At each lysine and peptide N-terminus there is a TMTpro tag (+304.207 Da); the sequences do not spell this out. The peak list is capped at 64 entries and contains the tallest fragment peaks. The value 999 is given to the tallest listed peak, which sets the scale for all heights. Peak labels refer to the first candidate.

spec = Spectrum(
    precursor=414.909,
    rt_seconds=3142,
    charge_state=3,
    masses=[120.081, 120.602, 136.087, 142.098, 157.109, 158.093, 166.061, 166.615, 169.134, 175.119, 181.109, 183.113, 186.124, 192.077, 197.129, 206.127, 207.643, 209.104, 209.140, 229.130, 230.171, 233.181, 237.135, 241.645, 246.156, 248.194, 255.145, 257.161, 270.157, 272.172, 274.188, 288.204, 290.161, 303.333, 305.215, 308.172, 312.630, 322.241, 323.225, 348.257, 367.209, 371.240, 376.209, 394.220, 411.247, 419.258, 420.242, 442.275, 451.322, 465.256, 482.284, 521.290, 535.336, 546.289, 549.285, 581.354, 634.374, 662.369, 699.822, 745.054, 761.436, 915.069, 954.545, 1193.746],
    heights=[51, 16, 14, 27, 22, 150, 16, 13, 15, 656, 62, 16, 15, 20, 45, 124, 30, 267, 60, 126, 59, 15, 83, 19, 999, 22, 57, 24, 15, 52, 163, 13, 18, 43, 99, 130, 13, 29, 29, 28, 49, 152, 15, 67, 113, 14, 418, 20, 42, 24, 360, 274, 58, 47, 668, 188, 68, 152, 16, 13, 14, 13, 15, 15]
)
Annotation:
mz,ion
175.119,y1
274.188,y2
411.247,y3
206.127,y3 2+
482.284,y4
241.645,y4 2+
581.354,y5
420.242,b1
549.285,b2
662.369,b3
761.436,b4
157.109,y1-H2O
158.093,y1-NH3
257.161,y2-NH3
394.220,y3-NH3
465.256,y4-NH3
521.290,a2
634.374,a3
181.109,internal AH-CO
209.104,internal AH
209.140,internal HV-CO
237.135,internal HV
308.172,internal VAH
305.215,tag ion
Peptide: DEIVAHVR
Confidence: confident, 99%
Elemental formula: C48[13C]7H92N14[15N]2O16
Share of listed intensity explained: 65%
Bond coverage: 7 of 7
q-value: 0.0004
From protein: Complex I intermediate-associated protein 30, mitochondrial (Ndufaf1, A6HPG9)
Species: Rattus norvegicus
Observed mass: 1241.705 Da

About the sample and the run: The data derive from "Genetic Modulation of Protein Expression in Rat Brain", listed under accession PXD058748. The sample was taken from Rattus norvegicus. Conditions of this sample: material: whole brain. Cleavage enzyme: trypsin. Instrument = Orbitrap Fusion; fragmentation = HCD.